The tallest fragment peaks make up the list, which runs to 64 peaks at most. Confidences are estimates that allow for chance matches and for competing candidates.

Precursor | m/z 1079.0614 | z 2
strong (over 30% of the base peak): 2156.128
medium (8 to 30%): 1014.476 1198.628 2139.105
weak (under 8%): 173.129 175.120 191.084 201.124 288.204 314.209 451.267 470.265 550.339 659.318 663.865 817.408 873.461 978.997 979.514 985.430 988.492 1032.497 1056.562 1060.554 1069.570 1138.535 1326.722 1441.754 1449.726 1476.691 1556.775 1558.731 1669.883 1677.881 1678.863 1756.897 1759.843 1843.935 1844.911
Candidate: TVISSLDDKPLDAHDVYLR
Probability correct: 99%
Modified residues: none
Formula: C95H153N25O32
Precursor mass error: -1.4 ppm
Backbone bonds with an ion: 14 of 18
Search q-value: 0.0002
Source protein: 2,3,4,5-tetrahydropyridine-2,6-dicarboxylate N-succinyltransferase (dapD, A0ABY3Z979)
Location: 92-110
Observed mass: 2156.108 Da
Stretches of unproven order: T1-V2, S5-L6, A13-D15
Identified fragments:
a2+ 173.13
y1+ 175.12
b2+ 201.12
y2+ 288.20
b3+ 314.21
y3+ 451.27
b5-H2O+ 470.27
y4+ 550.34
y11++ 663.87
y7+ 873.46
y8+ 988.49
b10+ 1056.56
y10+ 1198.63
y11+ 1326.72
y12+ 1441.75
y13+ 1556.78
y15+ 1756.90
y16+ 1843.94

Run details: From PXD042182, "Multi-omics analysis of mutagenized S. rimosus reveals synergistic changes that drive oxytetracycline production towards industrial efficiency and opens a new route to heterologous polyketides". Biological source: Streptomyces rimosus subsp. rimosus. Sample conditions: material: cells. Proteins were digested with trypsin. Mass spectrometer: Q Exactive HF. Charge deconvolution was applied to those fragments whose charge was readable.